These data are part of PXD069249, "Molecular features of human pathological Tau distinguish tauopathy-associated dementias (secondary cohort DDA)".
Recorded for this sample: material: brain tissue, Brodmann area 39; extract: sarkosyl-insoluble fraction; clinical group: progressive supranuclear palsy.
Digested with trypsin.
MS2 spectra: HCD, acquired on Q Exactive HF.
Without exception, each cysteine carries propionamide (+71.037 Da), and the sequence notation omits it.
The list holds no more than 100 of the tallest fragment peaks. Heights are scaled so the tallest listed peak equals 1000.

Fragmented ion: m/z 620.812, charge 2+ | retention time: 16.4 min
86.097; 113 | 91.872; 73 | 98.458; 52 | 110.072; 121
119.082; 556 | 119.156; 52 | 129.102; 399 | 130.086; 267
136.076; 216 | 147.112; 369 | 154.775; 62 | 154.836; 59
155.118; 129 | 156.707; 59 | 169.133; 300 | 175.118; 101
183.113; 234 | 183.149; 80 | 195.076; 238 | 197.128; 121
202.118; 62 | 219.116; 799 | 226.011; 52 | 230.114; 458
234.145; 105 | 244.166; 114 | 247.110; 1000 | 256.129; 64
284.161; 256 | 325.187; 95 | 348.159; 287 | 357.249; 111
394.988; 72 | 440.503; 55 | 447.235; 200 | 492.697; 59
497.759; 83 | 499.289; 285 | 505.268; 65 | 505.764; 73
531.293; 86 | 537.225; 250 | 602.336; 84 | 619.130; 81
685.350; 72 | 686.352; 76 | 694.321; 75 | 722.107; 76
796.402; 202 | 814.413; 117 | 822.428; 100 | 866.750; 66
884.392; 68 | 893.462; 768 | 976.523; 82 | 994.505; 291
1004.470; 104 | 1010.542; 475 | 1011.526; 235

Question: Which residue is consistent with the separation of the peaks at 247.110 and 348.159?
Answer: Peak-to-peak difference 101.049; matches threonine (T), residue mass 101.048.

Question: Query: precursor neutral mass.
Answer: The expression (m/z − 1.00728) × 2 evaluates to 1239.609 Da.

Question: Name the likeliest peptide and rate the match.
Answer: M(ox)VTPGHACPIK (secure, 99%)

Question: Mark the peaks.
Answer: 86.097 [immonium L/I], 110.072 [immonium H], 129.102 [y1-H2O], 130.086 [y1-NH3], 147.112 [y1], 183.113 [b2-CH4SO], 219.116 [a2], 247.110 [b2], 256.129 [int TPG], 284.161 [b3-CH4SO], 348.159 [b3], 357.249 [y3], 447.235 [y8^2+], 497.759 [y9^2+], 531.293 [y4], 537.225 [int PGHAC], 602.336 [y5], 796.402 [y7], 893.462 [y8], 994.505 [y9]

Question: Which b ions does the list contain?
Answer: b2 and b3.

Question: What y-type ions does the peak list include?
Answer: y1, y3, y4, y5, y7, y8 and y9.